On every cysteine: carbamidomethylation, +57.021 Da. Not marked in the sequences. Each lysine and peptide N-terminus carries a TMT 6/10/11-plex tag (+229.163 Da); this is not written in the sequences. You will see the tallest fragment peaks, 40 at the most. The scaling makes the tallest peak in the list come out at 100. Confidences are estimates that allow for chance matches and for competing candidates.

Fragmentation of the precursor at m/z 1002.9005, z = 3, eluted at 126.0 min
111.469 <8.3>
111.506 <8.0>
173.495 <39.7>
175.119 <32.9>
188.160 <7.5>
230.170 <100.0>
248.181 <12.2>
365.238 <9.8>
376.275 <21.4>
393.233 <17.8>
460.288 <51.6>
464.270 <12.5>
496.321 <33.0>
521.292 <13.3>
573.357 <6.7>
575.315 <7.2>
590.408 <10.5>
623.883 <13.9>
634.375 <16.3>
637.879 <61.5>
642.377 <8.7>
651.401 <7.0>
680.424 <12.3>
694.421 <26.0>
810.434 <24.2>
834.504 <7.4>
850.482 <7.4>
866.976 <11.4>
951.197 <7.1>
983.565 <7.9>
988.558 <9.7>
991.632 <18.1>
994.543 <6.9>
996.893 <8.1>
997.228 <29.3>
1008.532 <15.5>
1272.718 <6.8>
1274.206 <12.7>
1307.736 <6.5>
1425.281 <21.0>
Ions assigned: 175.119 [y1]; 460.288 [y4]; 575.315 [y5]; 810.434 [y12^2]; 866.976 [y13^2]; 1008.532 [y16^2]; 1307.736 [y20^2]; 393.233 [b1]; 464.270 [b2]; 521.292 [b3]; 634.375 [b4]; 991.632 [b5]; 496.321 [b5^2]; 573.357 [b7^2]; 637.879 [b8^2]; 694.421 [b9^2]; 1274.206 [b17^2]; 365.238 [a1]; 996.893 [precursor-H2O^3]; 997.228 [precursor-NH3^3]; 230.170 [whole tag]
Top hit: YAGLKPGELPTCESLKDTIAR
Match confidence: 99%
Not ruled out: none close
Calculated mass: 3005.6828 Da; Precursor error: -1.0 ppm; Share of listed intensity explained: 70%; Order not shown by the fragments: P6-G7, P10-K16, T18-A20

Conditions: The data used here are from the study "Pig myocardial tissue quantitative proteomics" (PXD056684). The sample was prepared from Sus scrofa domesticus. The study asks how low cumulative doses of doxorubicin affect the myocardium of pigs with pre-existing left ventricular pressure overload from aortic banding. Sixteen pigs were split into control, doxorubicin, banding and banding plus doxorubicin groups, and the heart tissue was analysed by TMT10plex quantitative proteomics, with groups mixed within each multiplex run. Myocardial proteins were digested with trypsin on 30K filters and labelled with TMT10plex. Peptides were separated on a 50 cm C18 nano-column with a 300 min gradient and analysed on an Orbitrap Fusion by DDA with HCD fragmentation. Sample conditions: strain: Large White; material: myocardial tissue. Digested with trypsin. Recorded with HCD fragmentation (instrument: Orbitrap Fusion).